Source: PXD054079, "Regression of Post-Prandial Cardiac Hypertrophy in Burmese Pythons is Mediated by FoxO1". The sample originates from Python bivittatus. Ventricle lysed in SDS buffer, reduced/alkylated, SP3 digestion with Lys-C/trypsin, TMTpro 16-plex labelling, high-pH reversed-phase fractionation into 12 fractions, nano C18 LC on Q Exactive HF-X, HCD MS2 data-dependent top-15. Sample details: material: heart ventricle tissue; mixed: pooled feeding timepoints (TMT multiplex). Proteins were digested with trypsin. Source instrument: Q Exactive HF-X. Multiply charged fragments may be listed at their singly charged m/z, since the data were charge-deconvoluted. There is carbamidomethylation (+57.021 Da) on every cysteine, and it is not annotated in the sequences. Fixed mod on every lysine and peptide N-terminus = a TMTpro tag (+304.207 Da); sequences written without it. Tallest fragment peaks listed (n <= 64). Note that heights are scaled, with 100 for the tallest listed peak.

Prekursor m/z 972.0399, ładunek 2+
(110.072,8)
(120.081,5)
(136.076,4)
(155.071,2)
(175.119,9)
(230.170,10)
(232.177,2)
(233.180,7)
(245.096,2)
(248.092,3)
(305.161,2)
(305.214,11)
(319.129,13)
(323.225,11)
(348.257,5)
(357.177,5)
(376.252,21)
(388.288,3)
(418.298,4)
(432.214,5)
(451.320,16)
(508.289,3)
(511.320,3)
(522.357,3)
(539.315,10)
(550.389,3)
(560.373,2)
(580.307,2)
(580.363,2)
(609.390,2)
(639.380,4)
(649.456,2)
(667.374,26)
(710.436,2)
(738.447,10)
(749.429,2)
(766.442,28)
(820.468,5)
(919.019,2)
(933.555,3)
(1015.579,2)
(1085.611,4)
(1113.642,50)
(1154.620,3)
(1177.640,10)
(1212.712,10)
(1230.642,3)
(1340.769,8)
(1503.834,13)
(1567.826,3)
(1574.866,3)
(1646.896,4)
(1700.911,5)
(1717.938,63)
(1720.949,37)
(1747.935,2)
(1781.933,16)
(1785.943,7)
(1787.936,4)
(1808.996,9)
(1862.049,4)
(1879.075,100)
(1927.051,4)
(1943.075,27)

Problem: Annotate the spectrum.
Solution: y1 at 175.119 | y4 at 508.289 | y6 at 749.429 | y7 at 820.468 | y8 at 933.555 | y10 at 1177.640 | y13 at 1567.826 | b1 at 376.252 | b2 at 539.315 | b3 at 667.374 | b4 at 766.442 | y2-17 at 305.161 | y10-64 at 1113.642 | y11-64 at 1212.712 | y12-64 at 1340.769 | y13-64 at 1503.834 | a1 at 348.257 | a2 at 511.320 | a3 at 639.380 | a4 at 738.447 | parent at 1943.075 | immonium F at 120.081 | immonium Y at 136.076 | whole tag at 305.214

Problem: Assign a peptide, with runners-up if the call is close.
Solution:
1. AYQVPM(+15.99)LAQLSVFR | very high, 99%

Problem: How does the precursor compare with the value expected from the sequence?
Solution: Error -1.0 ppm vs. calculated m/z 972.0408.